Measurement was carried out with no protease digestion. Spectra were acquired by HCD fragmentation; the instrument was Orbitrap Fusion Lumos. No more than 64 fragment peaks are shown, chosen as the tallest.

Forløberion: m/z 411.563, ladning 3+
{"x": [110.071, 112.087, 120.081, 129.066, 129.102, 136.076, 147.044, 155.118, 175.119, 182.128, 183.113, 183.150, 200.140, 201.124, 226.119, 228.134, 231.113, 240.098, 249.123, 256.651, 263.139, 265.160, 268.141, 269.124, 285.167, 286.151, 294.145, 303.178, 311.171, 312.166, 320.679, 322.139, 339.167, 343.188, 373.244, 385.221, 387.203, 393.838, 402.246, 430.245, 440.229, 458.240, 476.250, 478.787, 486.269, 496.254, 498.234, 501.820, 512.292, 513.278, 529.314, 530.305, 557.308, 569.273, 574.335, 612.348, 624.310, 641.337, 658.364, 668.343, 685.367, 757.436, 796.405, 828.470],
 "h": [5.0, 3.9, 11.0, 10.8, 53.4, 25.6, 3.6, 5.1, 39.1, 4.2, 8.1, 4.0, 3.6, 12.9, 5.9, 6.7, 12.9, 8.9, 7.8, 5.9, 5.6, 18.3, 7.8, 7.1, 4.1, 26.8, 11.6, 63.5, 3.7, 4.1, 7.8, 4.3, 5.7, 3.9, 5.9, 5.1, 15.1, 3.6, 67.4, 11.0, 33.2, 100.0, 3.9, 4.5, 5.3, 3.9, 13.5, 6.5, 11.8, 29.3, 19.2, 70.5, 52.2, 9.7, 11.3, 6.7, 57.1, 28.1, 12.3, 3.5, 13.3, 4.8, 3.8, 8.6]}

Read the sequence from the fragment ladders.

Since the precursor at m/z 411.563 has charge 3+, its neutral mass is 1231.667 Da.

y-ion ladder, read starting at the C-terminus, from H2O plus a proton (19.018):
y1 175.119: +156.101 = R
y2 303.178: +128.059 = Q
y3 402.246: +99.068 = V
y4 530.305: +128.059 = Q
y5 658.364: +128.059 = Q
y6 757.436: +99.072 = V
y7 828.470: +71.034 = A
From the final y ion to the full peptide (MH+): 404.20 = a gap, not read here

Reading, N- to C-terminus: [404.20 Da]AVQQVQR (unresolved stretches are given as masses).

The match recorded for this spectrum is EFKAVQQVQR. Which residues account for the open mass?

- EFK: calculated 404.206, observed 404.20
Whole peptide: calculated 1231.667 Da, measured 1231.667.

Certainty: high
Annotated peaks: 112.09 (R-NH3 immonium); 120.08 (F immonium); 175.12 (y(1)); 200.14 (int. KA); 228.13 (int. VQ); 249.12 (a(2)); 285.17 (y(2)-H2O); 286.15 (y(2)-NH3); 303.18 (y(2)); 343.19 (b(6)-H2O^2); 385.22 (y(3)-NH3); 387.20 (b(3)-H2O); 402.25 (y(3)); 458.24 (b(4)-H2O); 476.25 (b(4)); 478.79 (y(8)^2); 512.29 (y(4)-H2O); 513.28 (y(4)-NH3); 530.31 (y(4)); 557.31 (b(5)-H2O); 641.34 (y(5)-NH3); 658.36 (y(5)); 685.37 (b(6)-H2O); 757.44 (y(6)); 828.47 (y(7))